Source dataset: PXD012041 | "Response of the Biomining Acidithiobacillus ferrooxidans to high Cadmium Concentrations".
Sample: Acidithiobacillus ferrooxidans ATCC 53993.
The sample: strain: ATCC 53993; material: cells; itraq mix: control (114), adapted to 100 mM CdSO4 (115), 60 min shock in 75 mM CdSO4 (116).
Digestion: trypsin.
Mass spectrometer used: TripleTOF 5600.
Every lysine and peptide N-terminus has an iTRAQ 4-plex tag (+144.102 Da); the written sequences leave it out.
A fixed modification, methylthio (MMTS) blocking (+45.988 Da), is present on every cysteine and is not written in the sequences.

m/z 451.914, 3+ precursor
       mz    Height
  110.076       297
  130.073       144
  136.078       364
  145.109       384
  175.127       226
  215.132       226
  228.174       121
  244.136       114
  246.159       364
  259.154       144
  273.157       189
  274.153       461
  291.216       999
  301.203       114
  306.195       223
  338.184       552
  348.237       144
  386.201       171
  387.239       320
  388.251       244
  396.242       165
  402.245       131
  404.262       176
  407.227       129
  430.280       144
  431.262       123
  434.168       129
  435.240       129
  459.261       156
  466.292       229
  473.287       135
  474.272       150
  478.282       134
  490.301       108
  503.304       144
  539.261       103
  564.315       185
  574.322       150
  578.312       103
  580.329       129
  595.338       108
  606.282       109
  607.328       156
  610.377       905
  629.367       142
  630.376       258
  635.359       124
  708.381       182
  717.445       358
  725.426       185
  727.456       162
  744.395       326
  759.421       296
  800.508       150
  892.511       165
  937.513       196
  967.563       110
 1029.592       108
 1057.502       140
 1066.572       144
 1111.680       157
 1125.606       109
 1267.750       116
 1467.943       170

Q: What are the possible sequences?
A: EILEDYRK
Posterior probability: 90%

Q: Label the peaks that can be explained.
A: imm(Y) 136.078 | cleaved tag 145.109 | a1+ 246.159 | b1+ 274.153 | y1+ 291.216 | b2+ 387.239 | y3+ 610.377 | b4+ 629.367 | y4-NH3+ 708.381 | b5+ 744.395

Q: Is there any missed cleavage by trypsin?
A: The number of missed sites is 1: after R7.

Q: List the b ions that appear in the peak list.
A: b1, b2, b4 and b5.

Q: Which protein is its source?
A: Methylenetetrahydrofolate reductase (metF, A0A2W1KJ38), residues 79 to 86.